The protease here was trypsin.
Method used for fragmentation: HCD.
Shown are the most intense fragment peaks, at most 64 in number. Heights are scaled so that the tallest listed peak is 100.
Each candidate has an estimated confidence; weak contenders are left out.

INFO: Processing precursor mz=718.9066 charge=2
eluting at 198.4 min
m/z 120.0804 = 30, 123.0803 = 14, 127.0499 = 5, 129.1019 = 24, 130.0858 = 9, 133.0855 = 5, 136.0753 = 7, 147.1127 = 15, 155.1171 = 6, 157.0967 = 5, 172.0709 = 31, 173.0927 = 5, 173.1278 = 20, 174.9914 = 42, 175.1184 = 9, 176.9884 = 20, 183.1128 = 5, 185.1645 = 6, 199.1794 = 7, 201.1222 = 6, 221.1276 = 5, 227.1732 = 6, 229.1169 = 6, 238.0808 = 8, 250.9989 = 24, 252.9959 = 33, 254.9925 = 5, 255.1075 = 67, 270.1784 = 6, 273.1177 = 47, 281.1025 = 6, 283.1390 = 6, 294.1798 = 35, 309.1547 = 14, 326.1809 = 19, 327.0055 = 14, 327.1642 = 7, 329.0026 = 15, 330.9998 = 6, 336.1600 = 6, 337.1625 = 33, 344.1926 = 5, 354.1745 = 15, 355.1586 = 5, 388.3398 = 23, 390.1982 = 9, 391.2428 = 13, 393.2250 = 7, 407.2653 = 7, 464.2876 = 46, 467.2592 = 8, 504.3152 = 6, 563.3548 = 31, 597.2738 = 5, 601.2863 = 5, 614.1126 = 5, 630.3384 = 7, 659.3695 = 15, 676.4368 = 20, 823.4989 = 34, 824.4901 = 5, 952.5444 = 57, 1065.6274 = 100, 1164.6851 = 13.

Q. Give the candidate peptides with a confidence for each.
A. GNTVLEFLVGLFK
Confidence in the match: near certain, 99%
Runners-up: none found

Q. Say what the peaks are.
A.
120.0804,Imm-F
129.1019,y_1-H2O
130.0858,y_1-NH3
147.1127,y_1
157.0967,int VG
172.0709,b_2
173.1278,int TV-CO
183.1128,int TV-H2O
201.1222,int TV
255.1075,b_3-H2O
270.1784,int LVG
273.1177,b_3
294.1798,y_2
354.1745,b_4-H2O
355.1586,b_4-NH3
390.1982,int LEF
407.2653,y_3
464.2876,y_4
467.2592,b_5-H2O
563.3548,y_5
676.4368,y_6
823.4989,y_7
952.5444,y_8
1065.6274,y_9
1164.6851,y_10

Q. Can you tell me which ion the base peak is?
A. The ion observed at m/z 1065.6274 is y_9. It represents the last 9 residues (LEFLVGLFK), charge 1+.